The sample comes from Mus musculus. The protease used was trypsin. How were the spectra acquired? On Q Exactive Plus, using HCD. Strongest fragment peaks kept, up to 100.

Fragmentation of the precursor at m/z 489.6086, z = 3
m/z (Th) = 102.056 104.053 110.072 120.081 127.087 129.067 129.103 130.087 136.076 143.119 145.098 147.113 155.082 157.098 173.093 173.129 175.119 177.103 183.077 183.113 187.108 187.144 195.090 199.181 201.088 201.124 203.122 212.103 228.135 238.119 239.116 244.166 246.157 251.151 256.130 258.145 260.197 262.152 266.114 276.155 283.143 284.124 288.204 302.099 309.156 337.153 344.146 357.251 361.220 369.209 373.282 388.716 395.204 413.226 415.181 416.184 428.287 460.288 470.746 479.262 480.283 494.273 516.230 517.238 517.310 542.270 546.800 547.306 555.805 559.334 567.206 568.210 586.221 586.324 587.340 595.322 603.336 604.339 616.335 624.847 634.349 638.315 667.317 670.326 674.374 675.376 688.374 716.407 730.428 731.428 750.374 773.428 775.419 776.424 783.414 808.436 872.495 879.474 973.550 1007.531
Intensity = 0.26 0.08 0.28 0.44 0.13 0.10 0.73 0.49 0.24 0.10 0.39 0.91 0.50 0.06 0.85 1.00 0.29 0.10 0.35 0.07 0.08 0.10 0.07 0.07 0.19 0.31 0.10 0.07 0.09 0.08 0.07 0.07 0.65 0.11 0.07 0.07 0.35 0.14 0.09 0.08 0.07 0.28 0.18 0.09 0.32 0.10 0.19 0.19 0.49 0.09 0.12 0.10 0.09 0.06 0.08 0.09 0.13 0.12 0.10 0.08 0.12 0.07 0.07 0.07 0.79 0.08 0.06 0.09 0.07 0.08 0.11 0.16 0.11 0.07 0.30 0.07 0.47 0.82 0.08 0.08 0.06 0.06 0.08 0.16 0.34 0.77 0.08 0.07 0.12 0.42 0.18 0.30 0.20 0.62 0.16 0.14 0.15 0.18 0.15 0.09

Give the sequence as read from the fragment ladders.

The precursor ion at m/z 489.6086 carries charge 3+, so its neutral mass is 1465.804 Da.

We read the y series from the C-terminus, starting from water plus a proton (19.018):
y1 175.119: +156.101 = R
y2 262.152: +87.033 = S
y3 361.220: +99.068 = V
y4 460.288: +99.068 = V
y5 517.310: +57.022 = G
y? 716.407: +199.097 = possibly A + Q
y? 773.428: +57.021 = G
y? 872.495: +99.067 = V
y? 973.550: +101.055 = T
From the last y ion to the intact peptide (MH+): 493.26 = residues left unassigned

b ions: N-terminus first, starting mass one proton (1.007):
b2 201.124: +200.117 = possibly L/I + S, or T + V
b? 494.273: +293.149 = possibly H + R
b? 595.322: +101.049 = T
b? 808.436: +213.114 = possibly G + R, or N + V
b? 879.474: +71.038 = A
b? 1007.531: +128.057 = possibly Q, or A + G

Across the two ladders, b 808.436 to the complement of y 716.407: 57.02 = G
Across the two ladders, b 879.474 to the complement of y 517.310: 71.03 = A

What the steps support is {200.117}{293.149}TVGGAAGVVSR; they leave the rest open.

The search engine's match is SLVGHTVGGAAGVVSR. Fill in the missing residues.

The gap of 200.117 is SL, calculated 200.116.
The gap of 293.149 is VGH, calculated 293.149.
Total: 1465.800 Da calculated, 1465.804 Da from the precursor.

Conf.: confident, 99%
Annotated peaks: a2 (173.129), y5 (517.310), y3 (361.220), b14 2+ (603.336), b2 (201.124), y9 (773.428), y1 (175.119), imm. H (110.072), b10 (879.474), y10 (872.495), y11 (973.550), y2 (262.152), b9 (808.436), y4 (460.288), internal AGV (228.135), b12 (1007.531), internal VGHT (395.204), y14-H2O 2+ (624.847), internal TVG (258.145), y8 (716.407), b5 (494.273), b6 (595.322), y12 2+ (555.805), b2-H2O (183.113), y12-H2O 2+ (546.800)